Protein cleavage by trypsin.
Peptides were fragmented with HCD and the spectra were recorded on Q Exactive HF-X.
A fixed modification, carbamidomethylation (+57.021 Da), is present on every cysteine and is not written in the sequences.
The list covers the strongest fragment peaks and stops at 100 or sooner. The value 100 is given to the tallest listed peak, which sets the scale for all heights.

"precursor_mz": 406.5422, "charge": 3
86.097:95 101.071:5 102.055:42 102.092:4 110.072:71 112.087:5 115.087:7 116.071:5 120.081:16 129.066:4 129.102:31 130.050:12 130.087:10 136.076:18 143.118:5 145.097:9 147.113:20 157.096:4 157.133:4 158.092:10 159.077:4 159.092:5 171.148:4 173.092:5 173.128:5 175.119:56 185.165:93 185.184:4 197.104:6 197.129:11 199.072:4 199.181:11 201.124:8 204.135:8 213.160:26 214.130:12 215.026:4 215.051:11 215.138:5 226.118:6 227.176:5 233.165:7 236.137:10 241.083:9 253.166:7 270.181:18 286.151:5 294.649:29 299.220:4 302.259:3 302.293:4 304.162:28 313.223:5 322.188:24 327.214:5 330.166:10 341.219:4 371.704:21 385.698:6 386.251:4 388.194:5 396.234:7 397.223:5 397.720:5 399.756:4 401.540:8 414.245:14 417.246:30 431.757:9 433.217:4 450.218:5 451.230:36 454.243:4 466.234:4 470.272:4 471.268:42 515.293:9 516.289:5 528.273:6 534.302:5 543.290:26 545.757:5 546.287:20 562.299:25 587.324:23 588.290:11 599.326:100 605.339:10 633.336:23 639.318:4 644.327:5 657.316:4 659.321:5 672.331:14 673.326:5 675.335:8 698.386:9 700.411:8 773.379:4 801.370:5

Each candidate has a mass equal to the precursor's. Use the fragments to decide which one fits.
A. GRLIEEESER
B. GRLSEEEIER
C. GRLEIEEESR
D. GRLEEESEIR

Candidate B. b and y ion matches: 5 for A, 11 for B, 4 for C and 5 for D.

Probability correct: 0.99
Assignments: 175.12: y1 +R; 304.16: y2 +E; 417.25: y3 +I; 546.29: y4 +E; 675.34: y5 +E; 214.13: b2 +GR; 327.21: b3 +L; 414.25: b4 +S; 543.29: b5 +E; 672.33: b6 +E; 801.37: b7 +E; 158.09: y1-NH3; 286.15: y2-H2O; 528.27: y4-H2O; 657.32: y5-H2O; 197.10: b2-NH3; 396.23: b4-H2O; 397.22: b4-NH3; 299.22: a3; 386.25: a4; 515.29: a5; 773.38: a7; 330.17: internal-LSE; 86.10: immonium L/I; 102.06: immonium E; 112.09: immonium R-NH3